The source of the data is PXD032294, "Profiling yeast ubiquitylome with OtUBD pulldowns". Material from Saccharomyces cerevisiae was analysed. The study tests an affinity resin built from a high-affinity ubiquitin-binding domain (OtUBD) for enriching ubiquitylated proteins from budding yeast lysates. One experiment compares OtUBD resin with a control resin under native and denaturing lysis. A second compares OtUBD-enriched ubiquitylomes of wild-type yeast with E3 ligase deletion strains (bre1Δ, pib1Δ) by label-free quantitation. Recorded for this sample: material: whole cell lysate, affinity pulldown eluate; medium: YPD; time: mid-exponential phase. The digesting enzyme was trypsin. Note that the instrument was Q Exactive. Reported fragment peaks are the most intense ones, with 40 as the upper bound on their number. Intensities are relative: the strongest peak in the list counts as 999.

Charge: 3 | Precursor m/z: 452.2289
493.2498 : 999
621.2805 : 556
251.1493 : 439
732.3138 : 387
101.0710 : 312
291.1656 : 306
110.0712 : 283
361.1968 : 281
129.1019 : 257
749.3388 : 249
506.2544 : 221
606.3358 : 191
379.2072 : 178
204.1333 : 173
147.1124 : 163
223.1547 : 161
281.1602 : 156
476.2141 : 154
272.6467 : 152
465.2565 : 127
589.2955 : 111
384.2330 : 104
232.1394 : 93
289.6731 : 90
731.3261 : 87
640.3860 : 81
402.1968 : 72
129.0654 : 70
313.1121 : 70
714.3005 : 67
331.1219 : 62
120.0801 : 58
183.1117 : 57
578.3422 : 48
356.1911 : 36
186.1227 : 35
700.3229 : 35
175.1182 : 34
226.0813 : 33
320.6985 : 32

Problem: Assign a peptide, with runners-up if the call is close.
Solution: HLQNIQDSQSGK
Confidence: 0.99

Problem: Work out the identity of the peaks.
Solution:
101.0710: imm Q
110.0712: imm H
129.1019: y1-H2O
147.1124: y1
186.1227: y2-H2O
204.1333: y2
223.1547: a2
251.1493: b2
291.1656: y3
313.1121: QDS-H2O internal
331.1219: QDS internal
356.1911: LQN internal
361.1968: b3-H2O
379.2072: b3
402.1968: y4-NH3
465.2565: a4
493.2498: b4
506.2544: y5
578.3422: a5
606.3358: b5
621.2805: y6
731.3261: y7-H2O
732.3138: y7-NH3
749.3388: y7

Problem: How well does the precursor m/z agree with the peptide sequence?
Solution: We calculate m/z 452.2285, so the error is +0.9 ppm.

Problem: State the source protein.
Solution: Axial budding pattern protein 2 (AXL2, P38928), residues 745 to 756.